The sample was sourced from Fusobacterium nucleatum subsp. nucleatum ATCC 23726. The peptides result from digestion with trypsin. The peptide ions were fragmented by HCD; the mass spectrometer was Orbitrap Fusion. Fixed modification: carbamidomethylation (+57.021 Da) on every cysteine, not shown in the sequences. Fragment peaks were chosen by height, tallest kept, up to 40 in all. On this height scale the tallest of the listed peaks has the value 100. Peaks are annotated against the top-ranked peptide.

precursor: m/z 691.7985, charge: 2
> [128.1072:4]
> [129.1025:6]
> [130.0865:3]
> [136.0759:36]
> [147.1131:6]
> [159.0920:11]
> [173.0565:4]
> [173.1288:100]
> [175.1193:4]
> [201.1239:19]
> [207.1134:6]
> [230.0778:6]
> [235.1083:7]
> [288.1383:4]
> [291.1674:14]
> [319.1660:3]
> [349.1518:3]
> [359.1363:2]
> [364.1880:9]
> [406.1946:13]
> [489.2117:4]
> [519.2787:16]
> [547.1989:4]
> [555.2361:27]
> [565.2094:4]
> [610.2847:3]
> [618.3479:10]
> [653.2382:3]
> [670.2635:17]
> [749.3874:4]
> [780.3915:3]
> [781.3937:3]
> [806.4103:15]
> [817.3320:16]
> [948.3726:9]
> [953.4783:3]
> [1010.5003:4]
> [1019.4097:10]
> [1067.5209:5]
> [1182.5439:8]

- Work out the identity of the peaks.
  [(175.1193, "y1"), (555.2361, "y4"), (670.2635, "y5"), (817.3320, "y6"), (948.3726, "y7"), (1019.4097, "y8"), (201.1239, "b2"), (364.1880, "b3"), (653.2382, "y5-NH3"), (173.1288, "a2"), (173.0565, "internal N(deam)G"), (207.1134, "internal YA-CO"), (235.1083, "internal YA"), (136.0759, "immonium Y")]

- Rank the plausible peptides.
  {"SLYAMFN(deam)GCYR": "99%"}

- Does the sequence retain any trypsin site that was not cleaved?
  Count: 0.

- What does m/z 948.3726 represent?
  The signal at m/z 948.3726 corresponds to y7, namely the last 7 residues (MFNGCYR), charge 1+.

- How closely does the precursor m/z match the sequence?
  Theoretical m/z 691.7970; mass error +2.1 ppm.

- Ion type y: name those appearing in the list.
  y1, y4, y5, y6, y7 and y8.